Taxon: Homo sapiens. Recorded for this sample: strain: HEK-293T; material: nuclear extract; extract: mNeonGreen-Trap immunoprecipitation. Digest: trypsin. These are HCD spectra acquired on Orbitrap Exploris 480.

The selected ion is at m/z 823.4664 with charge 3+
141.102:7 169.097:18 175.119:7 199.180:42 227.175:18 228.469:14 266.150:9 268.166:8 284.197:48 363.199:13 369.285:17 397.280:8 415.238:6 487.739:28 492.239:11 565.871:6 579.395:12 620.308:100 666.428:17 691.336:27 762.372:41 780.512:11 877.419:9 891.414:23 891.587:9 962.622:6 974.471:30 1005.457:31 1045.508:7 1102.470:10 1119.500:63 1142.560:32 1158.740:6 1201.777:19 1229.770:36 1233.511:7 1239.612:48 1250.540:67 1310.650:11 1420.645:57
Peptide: RIPVLSPKPAVAPPAPPSSSQLCR
Reliability: fairly confident
Could also be: none
Modifications: none
Molecular formula: C110H186N32O30S
Calculated monoisotopic mass: 2467.3733 Da
Mass error: +1.6 ppm
Bond coverage: 9 of 23
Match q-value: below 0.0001
Precursor neutral mass: 2467.377 Da
Explained peaks: y1 = 175.119; y8 = 877.419; y9 = 974.471; y9²⁺ = 487.739; y10 = 1045.508; y11 = 1142.560; y12 = 1239.612; y12²⁺ = 620.308; y13 = 1310.650; b5 = 579.395; b6 = 666.428; b11 = 1158.740; b12 = 1229.770; a12 = 1201.777; internal APP = 266.150; internal PAV = 268.166
Looks chimeric with: LIGLMNNEAAQESTR (2+, m/z 823.91): b2 = 227.175; b3 = 284.197; y3 = 363.199; b4 = 397.280; y4 = 492.239; y6 = 691.336; y7 = 762.372; y8 = 891.414; y9 = 1005.457; y10 = 1119.500; y11 = 1250.540; y13 = 1420.645